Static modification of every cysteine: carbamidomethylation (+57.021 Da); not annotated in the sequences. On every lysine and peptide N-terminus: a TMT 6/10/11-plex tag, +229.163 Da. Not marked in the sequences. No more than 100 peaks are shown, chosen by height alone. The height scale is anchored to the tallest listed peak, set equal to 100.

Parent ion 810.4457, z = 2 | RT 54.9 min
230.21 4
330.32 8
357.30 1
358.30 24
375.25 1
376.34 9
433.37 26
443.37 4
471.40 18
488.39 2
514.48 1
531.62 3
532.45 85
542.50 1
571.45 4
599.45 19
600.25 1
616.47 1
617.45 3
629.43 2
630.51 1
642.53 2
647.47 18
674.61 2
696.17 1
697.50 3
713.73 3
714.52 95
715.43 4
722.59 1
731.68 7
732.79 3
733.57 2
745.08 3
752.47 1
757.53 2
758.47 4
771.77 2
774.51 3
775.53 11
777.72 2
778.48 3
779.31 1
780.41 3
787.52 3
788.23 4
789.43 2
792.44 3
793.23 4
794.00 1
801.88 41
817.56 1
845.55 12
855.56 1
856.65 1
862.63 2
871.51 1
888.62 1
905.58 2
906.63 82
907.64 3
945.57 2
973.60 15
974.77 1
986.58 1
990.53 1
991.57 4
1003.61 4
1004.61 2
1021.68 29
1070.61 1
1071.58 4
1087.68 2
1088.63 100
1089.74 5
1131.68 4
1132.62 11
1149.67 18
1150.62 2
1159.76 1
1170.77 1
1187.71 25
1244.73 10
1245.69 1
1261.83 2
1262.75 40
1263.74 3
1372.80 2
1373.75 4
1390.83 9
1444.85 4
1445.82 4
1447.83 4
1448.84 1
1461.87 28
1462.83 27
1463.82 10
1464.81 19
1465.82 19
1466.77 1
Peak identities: 376.34 = y_1, 433.37 = y_2, 532.45 = y_3, 647.47 = y_4, 775.53 = y_5, 906.63 = y_6, 1021.68 = y_7, 1149.67 = y_8, 1262.75 = y_9, 358.30 = b_1, 471.40 = b_2, 599.45 = b_3, 714.52 = b_4, 845.55 = b_5, 973.60 = b_6, 1088.63 = b_7, 1187.71 = b_8, 1244.73 = b_9, 757.53 = y_5-H2O, 758.47 = y_5-NH3, 1003.61 = y_7-H2O, 1131.68 = y_8-H2O, 1132.62 = y_8-NH3, 697.50 = b_4-NH3, 1071.58 = b_7-NH3, 330.32 = a_1, 443.37 = a_2, 571.45 = a_3, 945.57 = a_6, 801.88 = precursor-H2O²⁺, 715.43 = b_4 13C, 907.64 = y_6 13C, 974.77 = b_6 13C, 1089.74 = b_7 13C, 1150.62 = y_8 13C, 1263.74 = y_9 13C
Shortlist:
- QLQDMQDVGK 99%
Molecular formula: C63[13C]8H120N16[15N]2O22S; Bonds covered: 9 of 9; Organism: Homo sapiens; Neutral mass: 1618.877 Da

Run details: Source organism: Homo sapiens. Recorded for this sample: run type: fraction series; strain: Jurkat; material: cells; health: T-cell acute lymphoblastic leukemia cell line; time: 4 hours; tmt channels: vehicle (DMSO) x3, ALV1 1 µM, ALV2 1 µM; fraction: 11. The proteins underwent trypsin digestion. Mass spectrometer Orbitrap Fusion Lumos, fragmentation CID. Low-resolution MS/MS; allow 0.5 m/z on fragment masses.